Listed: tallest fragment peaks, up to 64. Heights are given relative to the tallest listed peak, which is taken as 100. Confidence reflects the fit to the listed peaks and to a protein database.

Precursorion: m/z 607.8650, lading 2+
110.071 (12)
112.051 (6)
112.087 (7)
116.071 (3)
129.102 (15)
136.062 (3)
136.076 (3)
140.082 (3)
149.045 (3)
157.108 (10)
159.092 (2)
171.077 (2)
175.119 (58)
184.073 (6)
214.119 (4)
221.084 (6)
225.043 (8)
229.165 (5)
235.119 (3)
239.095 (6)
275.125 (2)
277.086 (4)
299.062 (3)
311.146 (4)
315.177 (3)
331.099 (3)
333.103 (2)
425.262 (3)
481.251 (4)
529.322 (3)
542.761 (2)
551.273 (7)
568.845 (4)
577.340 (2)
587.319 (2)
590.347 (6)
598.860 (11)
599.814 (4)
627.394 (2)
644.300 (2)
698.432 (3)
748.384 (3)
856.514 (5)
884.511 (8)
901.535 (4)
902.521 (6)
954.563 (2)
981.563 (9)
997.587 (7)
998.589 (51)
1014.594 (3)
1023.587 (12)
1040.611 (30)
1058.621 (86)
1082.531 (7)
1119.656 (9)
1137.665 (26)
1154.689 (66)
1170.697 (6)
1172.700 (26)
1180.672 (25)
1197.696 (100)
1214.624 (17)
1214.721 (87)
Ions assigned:
112.087,Imm-R-NH3
157.108,y1-H2O
159.092,Imm-W
175.119,y1
598.860,precursor-H2O(2+)
627.394,b5
698.432,b6
856.514,a7
884.511,b7
1023.587,b8-NH3
1040.611,b8
1058.621,y8
1214.721,precursor
Candidates:
#1 RTIQKAWRR | very high
Elemental formula: C53H91N21O12
Calculated mass: 1213.7156 Da
Explained intensity: 38%
Backbone bonds with an ion: 5 of 8
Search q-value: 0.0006
Taxon: Homo sapiens
Neutral mass: 1213.715 Da

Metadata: The sample was taken from Homo sapiens. The sample: material: lung tumor tissue; clinical group: non-small cell lung carcinoma; extract: MHC class I immunoprecipitation (W6/32), eluted peptides. Measurement was carried out with no protease digestion. Which instrument? orbitrap.